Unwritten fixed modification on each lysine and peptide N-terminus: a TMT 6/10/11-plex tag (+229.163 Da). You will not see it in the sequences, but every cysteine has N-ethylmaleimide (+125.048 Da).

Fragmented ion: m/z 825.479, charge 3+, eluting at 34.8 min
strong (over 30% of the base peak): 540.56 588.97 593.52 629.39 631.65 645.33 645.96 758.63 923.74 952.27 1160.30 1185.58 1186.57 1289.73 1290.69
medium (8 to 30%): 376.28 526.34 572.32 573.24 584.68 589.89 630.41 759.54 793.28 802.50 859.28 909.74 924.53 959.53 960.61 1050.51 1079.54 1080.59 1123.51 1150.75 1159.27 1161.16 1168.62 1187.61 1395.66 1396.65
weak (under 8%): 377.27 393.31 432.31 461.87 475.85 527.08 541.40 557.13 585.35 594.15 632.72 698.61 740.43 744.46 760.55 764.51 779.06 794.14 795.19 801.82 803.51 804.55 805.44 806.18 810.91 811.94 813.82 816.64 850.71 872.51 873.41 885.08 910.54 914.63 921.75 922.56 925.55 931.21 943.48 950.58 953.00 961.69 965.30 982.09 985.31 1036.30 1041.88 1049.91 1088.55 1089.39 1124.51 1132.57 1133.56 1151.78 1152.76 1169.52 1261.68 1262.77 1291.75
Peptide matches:
1) YLKSEPIPESNEGPVK | very strong, 99%
Elemental formula: C104[13C]12H187N22[15N]3O33
Stretches of unproven order: L2-S4, P14-V15
Assigned peaks:
mz,ion
376.28,y1
377.27,y1 13C
393.31,b1
540.56,b5²⁺
572.32,y3
573.24,y3 13C
588.97,b6²⁺
593.52,y9²⁺
629.39,y4
630.41,y4 13C
645.33,b7²⁺
740.43,y5-H2O
758.63,b9²⁺
859.28,b11²⁺
872.51,y6
923.74,b12²⁺
950.58,b4
952.27,b13²⁺
959.53,y7
960.61,y7 13C
1050.51,b15²⁺
1079.54,b5
1080.59,b5 13C
1088.55,y8
1185.58,y9
1186.57,y9 13C
1289.73,b7
1395.66,y11
1396.65,y11 13C

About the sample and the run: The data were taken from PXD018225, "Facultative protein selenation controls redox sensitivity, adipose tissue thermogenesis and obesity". The sample analysed here came from Mus musculus. Protease used: trypsin. Mass spectrometer LTQ Orbitrap Velos, fragmentation CID. Fragment masses are of low resolution, good to about 0.5 m/z.